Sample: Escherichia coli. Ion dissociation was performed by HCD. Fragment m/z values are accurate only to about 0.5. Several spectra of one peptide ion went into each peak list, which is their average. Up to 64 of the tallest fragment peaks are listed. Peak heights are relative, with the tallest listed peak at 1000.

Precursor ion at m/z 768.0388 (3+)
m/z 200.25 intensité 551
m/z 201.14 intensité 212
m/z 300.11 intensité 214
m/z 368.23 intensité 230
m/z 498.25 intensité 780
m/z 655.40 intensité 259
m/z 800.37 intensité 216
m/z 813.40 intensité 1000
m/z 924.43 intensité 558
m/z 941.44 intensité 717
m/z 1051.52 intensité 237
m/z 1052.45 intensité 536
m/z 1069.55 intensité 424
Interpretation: NLDDKTIASFQQQLSDMGYK
Estimated confidence: 90%
Chemical formula: C99H156N26O35S | Theoretical neutral mass: 2301.0947 Da | Share of listed intensity explained: 85% | Source protein: Isocitrate lyase (aceA, P0A9G6) | Location: 327-346 | Organism: Escherichia coli | Residues whose order the peaks leave open: N1-I7, A8-Q11, L14-D16, M17-K20
Annotation: {"y4": 498.25, "y7": 813.40, "y8": 941.44, "y9": 1069.55, "b7": 800.37, "y8-NH3": 924.43, "y9-H2O": 1051.52, "y9-NH3": 1052.45, "a2": 200.25}